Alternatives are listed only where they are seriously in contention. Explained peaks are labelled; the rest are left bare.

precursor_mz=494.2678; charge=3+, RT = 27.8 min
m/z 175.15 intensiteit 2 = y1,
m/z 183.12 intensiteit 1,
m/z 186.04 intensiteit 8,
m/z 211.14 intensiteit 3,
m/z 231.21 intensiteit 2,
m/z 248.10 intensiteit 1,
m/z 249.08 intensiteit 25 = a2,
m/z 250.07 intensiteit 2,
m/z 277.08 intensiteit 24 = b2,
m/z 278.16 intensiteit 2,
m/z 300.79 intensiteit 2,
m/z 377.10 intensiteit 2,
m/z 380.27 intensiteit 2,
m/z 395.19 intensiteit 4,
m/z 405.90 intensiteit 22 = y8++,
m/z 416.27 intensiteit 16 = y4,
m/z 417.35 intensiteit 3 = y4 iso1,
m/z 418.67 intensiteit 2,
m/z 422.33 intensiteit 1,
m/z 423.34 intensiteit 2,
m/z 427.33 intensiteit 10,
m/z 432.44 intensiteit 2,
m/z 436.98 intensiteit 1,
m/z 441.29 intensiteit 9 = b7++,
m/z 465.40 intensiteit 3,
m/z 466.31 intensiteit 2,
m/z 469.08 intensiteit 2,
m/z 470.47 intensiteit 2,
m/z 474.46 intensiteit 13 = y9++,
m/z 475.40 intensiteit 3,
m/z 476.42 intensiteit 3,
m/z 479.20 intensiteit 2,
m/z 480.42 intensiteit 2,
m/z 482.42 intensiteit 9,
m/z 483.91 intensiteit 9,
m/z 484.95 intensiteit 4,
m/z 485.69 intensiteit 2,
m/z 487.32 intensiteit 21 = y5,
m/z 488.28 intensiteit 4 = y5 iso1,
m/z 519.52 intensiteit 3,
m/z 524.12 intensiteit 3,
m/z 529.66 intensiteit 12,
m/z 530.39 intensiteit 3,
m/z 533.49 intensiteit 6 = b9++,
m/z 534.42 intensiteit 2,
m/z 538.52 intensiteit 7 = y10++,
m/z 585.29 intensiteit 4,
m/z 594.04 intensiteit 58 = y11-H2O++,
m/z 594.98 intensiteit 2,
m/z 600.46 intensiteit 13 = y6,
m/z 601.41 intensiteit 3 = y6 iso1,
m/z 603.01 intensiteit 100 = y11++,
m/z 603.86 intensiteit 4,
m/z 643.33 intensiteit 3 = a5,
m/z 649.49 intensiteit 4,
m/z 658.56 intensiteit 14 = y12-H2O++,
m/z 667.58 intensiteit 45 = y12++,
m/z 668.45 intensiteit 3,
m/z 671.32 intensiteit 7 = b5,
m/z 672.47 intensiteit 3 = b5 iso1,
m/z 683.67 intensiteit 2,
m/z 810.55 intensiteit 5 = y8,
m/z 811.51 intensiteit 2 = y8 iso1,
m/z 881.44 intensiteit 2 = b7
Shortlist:
1) FEEQHPLLAGALR (prob. 0.99)
Mods: none
Monoisotopic mass: 1479.7834 Da
Share of listed intensity explained: 76%
Organism: Trypanosoma brucei
Neutral mass: 1479.782 Da
Residues the ladder does not order: P6-L7, G10-L12

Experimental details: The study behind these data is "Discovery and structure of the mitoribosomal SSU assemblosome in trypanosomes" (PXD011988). Source species: Trypanosoma brucei brucei TREU927. Reduction (TCEP), alkylation (iodoacetamide), Lys-C and trypsin digestion, Sep-Pak tC18 cleanup; LC-MS/MS on LTQ Orbitrap Elite, 120,000 resolution MS1, ion trap fragmentation. Protease for the digest: trypsin. The peptides were measured on LTQ Orbitrap Elite. The fragment scans are low resolution (about ±0.5 m/z).